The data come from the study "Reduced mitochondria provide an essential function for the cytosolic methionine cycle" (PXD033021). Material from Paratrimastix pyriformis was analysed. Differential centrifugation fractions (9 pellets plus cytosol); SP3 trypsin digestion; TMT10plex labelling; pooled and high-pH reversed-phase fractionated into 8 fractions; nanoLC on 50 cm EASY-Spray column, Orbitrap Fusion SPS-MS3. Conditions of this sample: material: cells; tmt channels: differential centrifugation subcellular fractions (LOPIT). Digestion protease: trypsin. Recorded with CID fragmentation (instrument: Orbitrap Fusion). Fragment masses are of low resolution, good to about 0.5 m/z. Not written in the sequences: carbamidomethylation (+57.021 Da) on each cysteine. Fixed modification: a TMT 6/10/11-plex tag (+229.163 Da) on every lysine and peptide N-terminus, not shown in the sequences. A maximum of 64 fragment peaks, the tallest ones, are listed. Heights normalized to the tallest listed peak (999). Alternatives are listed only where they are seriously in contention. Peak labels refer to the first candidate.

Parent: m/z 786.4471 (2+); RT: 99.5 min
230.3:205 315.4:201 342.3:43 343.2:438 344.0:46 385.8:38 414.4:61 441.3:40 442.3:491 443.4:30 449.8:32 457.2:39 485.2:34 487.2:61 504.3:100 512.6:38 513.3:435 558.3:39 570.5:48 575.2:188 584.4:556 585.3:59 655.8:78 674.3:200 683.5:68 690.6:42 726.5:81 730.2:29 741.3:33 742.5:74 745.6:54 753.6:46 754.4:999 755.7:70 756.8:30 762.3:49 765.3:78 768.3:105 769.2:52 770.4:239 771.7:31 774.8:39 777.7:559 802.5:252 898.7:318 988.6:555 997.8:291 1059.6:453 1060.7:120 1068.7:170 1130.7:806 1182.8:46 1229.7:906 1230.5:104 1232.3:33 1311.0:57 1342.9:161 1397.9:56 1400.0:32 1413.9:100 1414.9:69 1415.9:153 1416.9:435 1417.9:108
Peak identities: y4 504.3; y5 +A 575.2; y6 +V 674.3; y7 +Q 802.5; y8 +W 988.6; y9 +A 1059.6; y10 +A 1130.7; y11 +V 1229.7; b1 +I 343.2; b2 +V 442.3; b3 +A 513.3; b4 +A 584.4; b5 +W 770.4; b6 +Q 898.7; b7 +V 997.8; b8 +A 1068.7; b9 +N 1182.8; b10 +Q 1311.0; b11 +S 1397.9; y4-17 487.2; y5-17 558.3; a1 315.4; a2 414.4; a5 742.5; precursor-18^2 777.7; b2 iso1 443.4; b4 iso1 585.3; y9 iso1 1060.7
Proposed peptide: IVAAWQVANQSR (prob. 0.99)
Calculated monoisotopic mass: 1570.8783 Da | Matched intensity: 68% | Cleavages seen: 11 of 11 | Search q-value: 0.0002 | Species: Paratrimastix pyriformis | Neutral mass: 1570.880 Da | Stretches of unproven order: none